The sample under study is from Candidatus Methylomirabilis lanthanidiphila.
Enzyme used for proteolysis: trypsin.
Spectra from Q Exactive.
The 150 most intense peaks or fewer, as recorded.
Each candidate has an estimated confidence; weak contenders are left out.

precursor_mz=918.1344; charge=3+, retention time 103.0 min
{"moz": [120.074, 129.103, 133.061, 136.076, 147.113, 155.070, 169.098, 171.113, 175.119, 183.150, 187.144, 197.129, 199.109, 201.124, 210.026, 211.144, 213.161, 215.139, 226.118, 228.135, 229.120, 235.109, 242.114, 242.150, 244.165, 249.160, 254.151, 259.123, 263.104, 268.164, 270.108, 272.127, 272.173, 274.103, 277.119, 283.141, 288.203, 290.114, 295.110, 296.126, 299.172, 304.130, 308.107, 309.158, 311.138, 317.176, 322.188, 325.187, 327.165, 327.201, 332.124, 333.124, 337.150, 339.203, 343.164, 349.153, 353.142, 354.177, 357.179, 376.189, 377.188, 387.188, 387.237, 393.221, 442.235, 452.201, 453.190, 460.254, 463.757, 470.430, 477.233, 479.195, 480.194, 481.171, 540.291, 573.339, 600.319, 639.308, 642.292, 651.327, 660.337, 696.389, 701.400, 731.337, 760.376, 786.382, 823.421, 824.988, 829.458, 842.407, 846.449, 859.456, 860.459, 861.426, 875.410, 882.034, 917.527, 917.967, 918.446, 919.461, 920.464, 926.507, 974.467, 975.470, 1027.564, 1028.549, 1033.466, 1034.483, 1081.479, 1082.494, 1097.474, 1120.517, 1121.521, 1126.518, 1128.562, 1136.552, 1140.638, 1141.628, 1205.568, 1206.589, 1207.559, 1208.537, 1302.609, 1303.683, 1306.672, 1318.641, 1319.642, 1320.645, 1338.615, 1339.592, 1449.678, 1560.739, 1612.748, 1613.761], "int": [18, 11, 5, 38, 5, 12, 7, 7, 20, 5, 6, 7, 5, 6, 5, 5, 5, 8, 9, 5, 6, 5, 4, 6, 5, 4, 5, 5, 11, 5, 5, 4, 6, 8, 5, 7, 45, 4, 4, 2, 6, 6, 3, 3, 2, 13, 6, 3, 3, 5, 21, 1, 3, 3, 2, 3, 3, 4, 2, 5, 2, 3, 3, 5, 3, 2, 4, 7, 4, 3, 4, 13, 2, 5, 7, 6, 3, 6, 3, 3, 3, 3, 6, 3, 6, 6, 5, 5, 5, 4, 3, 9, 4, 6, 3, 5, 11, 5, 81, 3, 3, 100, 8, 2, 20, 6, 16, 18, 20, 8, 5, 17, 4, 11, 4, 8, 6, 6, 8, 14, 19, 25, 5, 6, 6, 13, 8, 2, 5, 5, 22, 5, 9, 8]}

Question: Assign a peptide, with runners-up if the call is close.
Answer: FDLTSLEDHFLMYLTPQQLGDLR (confidence 99%)

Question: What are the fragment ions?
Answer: imm Y = 136.076 | y1+ = 175.119 | a2+ = 235.109 | b2+ = 263.104 | y2+ = 288.203 | internal-QLG = 299.172 | internal-PQQ = 354.177 | b3+ = 376.189 | y4-H2O+ = 442.235 | y4+ = 460.254 | y8++ = 463.757 | b4+ = 477.233 | y5+ = 573.339 | internal-PQQLGD = 639.308 | y6+ = 701.400 | y7+ = 829.458 | y8+ = 926.507 | y9+ = 1027.564 | y10+ = 1140.638 | b10+ = 1205.568 | y11+ = 1303.683 | b11+ = 1318.641 | b11+ 13C = 1319.642 | b11+ 13C2 = 1320.645 | b12+ = 1449.678 | b13+ = 1612.748 | b13+ 13C = 1613.761

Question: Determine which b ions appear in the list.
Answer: b2, b3, b4, b10, b11, b12 and b13.

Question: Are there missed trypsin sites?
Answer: Zero missed sites.

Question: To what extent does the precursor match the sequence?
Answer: Theoretical m/z = 918.1265, thus error = +8.6 ppm.